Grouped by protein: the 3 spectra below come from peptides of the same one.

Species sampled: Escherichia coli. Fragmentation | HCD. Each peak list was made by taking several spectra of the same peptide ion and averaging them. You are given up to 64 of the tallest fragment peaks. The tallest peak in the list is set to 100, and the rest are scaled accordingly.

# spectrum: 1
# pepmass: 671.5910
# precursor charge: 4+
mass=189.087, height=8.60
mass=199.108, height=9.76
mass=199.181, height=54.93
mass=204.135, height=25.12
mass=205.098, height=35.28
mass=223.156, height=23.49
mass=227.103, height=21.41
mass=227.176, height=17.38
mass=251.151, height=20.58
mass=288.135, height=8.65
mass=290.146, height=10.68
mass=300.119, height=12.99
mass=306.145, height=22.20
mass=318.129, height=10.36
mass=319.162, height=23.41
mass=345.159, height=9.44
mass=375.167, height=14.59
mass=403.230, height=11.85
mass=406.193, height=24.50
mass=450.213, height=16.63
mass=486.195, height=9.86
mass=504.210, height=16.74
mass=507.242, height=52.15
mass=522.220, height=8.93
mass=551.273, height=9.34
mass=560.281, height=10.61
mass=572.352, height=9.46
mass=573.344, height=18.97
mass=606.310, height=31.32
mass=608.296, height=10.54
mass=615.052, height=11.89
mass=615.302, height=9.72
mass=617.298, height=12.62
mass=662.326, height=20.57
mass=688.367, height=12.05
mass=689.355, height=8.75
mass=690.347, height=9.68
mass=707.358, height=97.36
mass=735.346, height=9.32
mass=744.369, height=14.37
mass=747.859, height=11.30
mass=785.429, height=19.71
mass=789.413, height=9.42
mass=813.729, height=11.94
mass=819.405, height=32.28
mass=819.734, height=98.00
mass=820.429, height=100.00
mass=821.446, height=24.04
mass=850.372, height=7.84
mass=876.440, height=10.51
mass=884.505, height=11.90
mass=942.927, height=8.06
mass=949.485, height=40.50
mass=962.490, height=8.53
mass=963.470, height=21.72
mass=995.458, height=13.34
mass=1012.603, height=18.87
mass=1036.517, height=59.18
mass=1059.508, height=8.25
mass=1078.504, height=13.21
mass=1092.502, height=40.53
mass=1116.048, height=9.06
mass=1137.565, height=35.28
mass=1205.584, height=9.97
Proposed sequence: ILPELKDDKEISSHDSSTN[Deamidated]GLIN[Deamidated]R - very high, 99%
Fragment ions: 199.181 (a2), 227.176 (b2), 290.146 (y2), 403.230 (y3), 573.344 (y5), 608.296 (y11^2), 615.052 (y22^4), 615.302 (y22^4 isotope), 688.367 (y6), 744.369 (y20^3), 789.413 (y7), 819.734 (y22^3), 876.440 (y8), 963.470 (y9), 995.458 (y18^2), 1059.508 (y19^2), 1078.504 (y10), 1116.048 (y20^2)

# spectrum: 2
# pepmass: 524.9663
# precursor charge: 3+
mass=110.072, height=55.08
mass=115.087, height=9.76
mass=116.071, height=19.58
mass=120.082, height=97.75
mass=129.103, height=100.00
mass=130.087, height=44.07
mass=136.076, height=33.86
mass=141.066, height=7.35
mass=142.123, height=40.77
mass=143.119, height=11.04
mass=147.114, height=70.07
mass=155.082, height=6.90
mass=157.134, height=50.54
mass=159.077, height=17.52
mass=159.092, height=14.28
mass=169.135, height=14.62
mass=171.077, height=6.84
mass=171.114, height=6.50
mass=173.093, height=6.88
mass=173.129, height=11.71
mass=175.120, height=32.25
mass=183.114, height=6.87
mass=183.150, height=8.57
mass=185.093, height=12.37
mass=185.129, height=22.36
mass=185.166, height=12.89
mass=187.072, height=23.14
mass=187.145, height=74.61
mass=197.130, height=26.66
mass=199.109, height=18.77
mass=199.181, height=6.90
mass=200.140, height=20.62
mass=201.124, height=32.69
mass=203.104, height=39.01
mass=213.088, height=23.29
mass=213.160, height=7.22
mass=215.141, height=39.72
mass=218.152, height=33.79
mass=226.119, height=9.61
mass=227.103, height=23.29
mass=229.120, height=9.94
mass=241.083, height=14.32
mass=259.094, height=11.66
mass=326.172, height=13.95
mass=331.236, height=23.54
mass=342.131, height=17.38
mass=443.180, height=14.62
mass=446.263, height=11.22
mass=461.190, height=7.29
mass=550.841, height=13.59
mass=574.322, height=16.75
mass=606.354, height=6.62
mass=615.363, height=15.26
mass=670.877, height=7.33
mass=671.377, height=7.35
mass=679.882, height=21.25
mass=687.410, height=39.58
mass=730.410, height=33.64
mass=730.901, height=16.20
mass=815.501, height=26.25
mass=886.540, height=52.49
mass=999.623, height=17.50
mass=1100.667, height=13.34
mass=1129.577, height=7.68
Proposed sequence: ITEETLAKLQDLAK - very high, 99%
Fragment ions: 129.103 (y1-H2O), 130.087 (y1-NH3), 147.114 (y1), 157.134 (internal-LA-CO), 185.129 (internal-LA), 187.145 (a2), 197.130 (b2-H2O), 200.140 (y2-H2O), 201.124 (y2-NH3), 215.141 (b2), 218.152 (y2), 229.120 (internal-DL), 241.083 (internal-EE-H2O), 259.094 (internal-EE), 326.172 (b3-H2O), 331.236 (y3), 446.263 (y4), 461.190 (internal-TEET), 550.841 (y10^2), 574.322 (y5), 606.354 (y11-H2O^2), 615.363 (y11^2), 670.877 (y12-H2O^2), 671.377 (y12-NH3^2), 679.882 (y12^2), 687.410 (y6), 730.410 (y13^2), 730.901 (y13^2 isotope), 815.501 (y7), 886.540 (y8), 999.623 (y9), 1100.667 (y10)

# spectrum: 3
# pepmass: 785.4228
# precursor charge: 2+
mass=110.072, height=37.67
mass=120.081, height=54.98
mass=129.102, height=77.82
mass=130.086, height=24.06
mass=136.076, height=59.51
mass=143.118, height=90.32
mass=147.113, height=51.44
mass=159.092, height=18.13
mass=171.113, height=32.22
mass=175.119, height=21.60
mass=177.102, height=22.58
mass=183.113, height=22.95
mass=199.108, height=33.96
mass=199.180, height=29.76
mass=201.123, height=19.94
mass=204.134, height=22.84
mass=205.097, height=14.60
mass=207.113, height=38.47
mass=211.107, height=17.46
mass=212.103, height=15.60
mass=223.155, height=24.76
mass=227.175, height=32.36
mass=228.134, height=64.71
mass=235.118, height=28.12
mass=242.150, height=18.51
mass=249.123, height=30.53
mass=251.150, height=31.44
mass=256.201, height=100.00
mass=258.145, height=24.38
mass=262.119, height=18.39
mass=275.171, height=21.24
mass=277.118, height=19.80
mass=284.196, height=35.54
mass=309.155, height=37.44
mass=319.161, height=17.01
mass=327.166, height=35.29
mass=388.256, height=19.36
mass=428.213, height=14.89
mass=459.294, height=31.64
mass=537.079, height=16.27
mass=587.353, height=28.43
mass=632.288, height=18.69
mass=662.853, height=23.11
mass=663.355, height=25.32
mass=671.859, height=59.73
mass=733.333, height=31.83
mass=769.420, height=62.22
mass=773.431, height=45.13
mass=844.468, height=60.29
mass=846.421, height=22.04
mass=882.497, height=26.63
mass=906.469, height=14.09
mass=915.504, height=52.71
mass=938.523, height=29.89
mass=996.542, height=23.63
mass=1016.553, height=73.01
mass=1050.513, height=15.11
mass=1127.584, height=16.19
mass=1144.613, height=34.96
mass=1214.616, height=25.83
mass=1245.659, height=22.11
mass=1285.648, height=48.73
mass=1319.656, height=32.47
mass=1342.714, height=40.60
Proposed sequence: INPTQTAAWQALQK - very high, 99%
Fragment ions: 129.102 (y1-H2O), 130.086 (y1-NH3), 147.113 (y1), 159.092 (W immonium), 211.107 (b2-NH3), 228.134 (b2), 258.145 (y2-NH3), 275.171 (y2), 309.155 (internal-PTQ-H2O), 327.166 (internal-PTQ), 388.256 (y3), 428.213 (internal-PTQT), 459.294 (y4), 587.353 (y5), 662.853 (y12-H2O^2), 663.355 (y12-H2O^2 isotope), 671.859 (y12^2), 773.431 (y6), 844.468 (y7), 915.504 (y8), 1016.553 (y9), 1127.584 (y10-NH3), 1144.613 (y10), 1245.659 (y11), 1342.714 (y12)

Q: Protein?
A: Glucose-6-phosphate isomerase (pgi, P0A6T1).

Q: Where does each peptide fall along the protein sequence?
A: INPTQTAAWQALQK (4-17), ITEETLAKLQDLAK (58-71), ILPELKDDKEISSHDSSTNGLINR (520-543).

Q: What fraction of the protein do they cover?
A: Of 549 residues, they cover 52 (9%).